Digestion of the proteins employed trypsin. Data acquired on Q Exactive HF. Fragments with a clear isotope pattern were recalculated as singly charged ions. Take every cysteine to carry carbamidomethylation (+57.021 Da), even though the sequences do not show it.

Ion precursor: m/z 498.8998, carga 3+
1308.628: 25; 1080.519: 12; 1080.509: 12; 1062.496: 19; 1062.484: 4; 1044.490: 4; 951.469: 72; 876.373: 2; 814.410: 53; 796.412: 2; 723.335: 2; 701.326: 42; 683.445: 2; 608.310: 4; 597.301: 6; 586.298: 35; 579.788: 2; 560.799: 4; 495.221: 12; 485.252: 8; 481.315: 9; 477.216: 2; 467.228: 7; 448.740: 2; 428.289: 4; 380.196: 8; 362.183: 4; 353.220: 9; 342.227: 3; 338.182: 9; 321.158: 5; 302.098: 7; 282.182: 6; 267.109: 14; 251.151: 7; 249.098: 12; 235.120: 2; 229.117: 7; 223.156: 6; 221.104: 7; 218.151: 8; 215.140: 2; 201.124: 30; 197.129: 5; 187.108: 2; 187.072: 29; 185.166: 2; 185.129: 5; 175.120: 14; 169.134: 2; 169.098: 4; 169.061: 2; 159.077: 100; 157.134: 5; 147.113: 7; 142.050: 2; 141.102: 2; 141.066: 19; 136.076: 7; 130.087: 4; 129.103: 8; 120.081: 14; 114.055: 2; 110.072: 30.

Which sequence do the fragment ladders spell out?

Precursor m/z = 498.8998, charge = 3+, neutral mass = 1493.678 Da.

Starting from water plus a proton (19.018), the y series reads from the C-terminus:
y1 175.120: +156.102 = R
y2 338.182: +163.062 = Y
y3 485.252: +147.070 = F
y4 586.298: +101.046 = T
y5 701.326: +115.028 = D
y6 814.410: +113.084 = L/I
y7 951.469: +137.059 = H
y8 1080.509: +129.040 = E
y10 1308.628: +228.119 = maybe D + L/I, or E + V; order not shown
MH+ - last y ion: 186.06 = maybe A + D, or E + G; order not shown

b ions: N-terminus first, starting mass one proton (1.007):
b 187.072: +186.065 = maybe W, or A + D, or E + G; order not shown
b 302.098: +115.026 = D

Joining the ladders at b 302.098 and y 1080.509: 113.09 = L/I

The steps fix <gap 186.065>DLEHLDTFYR, where a mass stands for residues that they leave open. L stands for leucine or isoleucine, which have the same mass.

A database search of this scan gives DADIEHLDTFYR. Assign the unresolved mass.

186.065: DA, 186.064 by calculation
Calculated mass 1493.679 Da; observed 1493.678 Da.

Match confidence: 0.99
Peaks accounted for:
175.12  y(1)
338.18  y(2)
485.25  y(3)
586.30  y(4)
701.33  y(5)
814.41  y(6)
951.47  y(7)
1080.51  y(8)
597.30  y(9)^2
1308.63  y(10)
187.07  b(2)
302.10  b(3)
321.16  y(2)-17
467.23  y(7)-18^2
1062.50  y(8)-18
169.06  b(2)-18
159.08  a(2)
201.12  internal-DI-28
223.16  internal-HL-28
229.12  internal-DI
249.10  internal-EH-18
251.15  internal-HL
267.11  internal-EH
362.18  internal-IEH-18
380.20  internal-IEH
495.22  internal-DIEH
110.07  imm H
120.08  imm F
136.08  imm Y